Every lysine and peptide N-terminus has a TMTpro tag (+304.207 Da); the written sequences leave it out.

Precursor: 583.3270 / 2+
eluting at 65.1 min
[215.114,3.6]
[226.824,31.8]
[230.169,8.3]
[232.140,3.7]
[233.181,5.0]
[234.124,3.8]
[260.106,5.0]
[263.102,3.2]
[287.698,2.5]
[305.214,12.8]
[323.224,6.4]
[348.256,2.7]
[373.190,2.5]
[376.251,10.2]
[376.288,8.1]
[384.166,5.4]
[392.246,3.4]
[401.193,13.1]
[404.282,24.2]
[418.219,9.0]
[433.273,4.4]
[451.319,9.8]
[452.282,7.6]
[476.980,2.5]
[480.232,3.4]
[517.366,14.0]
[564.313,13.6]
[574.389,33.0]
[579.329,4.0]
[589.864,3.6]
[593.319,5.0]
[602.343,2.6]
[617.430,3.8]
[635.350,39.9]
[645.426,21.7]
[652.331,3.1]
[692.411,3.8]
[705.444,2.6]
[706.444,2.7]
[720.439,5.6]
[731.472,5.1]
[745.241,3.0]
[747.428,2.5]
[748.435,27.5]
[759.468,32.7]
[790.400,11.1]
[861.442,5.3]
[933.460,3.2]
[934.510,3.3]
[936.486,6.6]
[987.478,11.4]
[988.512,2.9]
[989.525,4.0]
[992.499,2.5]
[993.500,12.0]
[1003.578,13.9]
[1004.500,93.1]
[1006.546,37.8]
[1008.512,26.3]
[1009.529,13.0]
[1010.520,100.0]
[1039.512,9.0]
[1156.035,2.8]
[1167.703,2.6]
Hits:
* AGMAIWGR, probability 0.99
Formula: C46[13C]7H85N13[15N]2O12S; Calculated mass: 1164.6398 Da; Bond coverage: 6 of 7; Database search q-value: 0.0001; From protein: Phenylalanine--tRNA ligase beta subunit (pheT, Q6MMJ1); Stretches of unproven order: G7-R8
Marked peaks: b4 (635.350), b5 (748.435), b3 (564.313), y3-NH3 (401.193), intact tag (305.214), y7 (790.400), b1 (376.251), y3 (418.219), a5 (720.439), b2 (433.273), y2 (232.140), y2-NH3 (215.114), b6 (934.510), a1 (348.256), y5 (602.343)

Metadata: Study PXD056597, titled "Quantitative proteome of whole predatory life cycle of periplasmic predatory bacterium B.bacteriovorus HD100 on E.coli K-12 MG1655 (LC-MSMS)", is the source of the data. Biological source: Bdellovibrio bacteriovorus HD100. Experimental condition: strain: HD100 and K-12 MG1655; material: cell pellet; genotype: wild type; medium: Ca/HEPES buffer. Digestion enzyme: trypsin. Source instrument: Orbitrap Fusion Lumos.